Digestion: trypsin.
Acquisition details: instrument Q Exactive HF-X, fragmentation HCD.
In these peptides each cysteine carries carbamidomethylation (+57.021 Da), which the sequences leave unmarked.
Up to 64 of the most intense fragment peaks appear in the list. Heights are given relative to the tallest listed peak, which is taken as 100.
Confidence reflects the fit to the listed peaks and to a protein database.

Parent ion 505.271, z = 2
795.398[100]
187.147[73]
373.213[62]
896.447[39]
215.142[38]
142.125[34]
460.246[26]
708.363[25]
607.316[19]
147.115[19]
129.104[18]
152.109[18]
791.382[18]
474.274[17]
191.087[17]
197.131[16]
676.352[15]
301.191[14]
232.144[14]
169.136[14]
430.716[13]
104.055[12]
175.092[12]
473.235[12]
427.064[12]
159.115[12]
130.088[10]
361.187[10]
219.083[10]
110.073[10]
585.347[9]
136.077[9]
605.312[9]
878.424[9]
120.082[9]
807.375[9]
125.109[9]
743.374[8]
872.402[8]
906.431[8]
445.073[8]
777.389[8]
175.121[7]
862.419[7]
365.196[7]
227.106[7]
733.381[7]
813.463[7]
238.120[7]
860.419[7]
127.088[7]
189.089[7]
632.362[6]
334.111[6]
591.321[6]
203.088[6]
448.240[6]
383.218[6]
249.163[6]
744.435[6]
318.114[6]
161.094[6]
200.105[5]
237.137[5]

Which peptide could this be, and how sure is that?
LTSTFSPEK
Estimated confidence: almost certain
Runners-up: -

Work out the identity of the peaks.
795.40	y7
187.15	a2
373.21	y3
896.45	y8
215.14	b2
460.25	y4
708.36	y6
607.32	y5
147.12	y1
129.10	y1-18
197.13	b2-18
130.09	y1-17
120.08	imm(F)
777.39	y7-18
227.11	internal-PE
189.09	internal-TS
161.09	internal-TS-28
Probably co-isolated: M[Oxidation]ADAMIEGR, 2+, precursor 505.23. Ions: y1 175.12, b2 219.08, y2 232.14, b3 334.11, y3 361.19, y4 474.27, y5 605.31, y6 676.35, y7 791.38, y8 862.42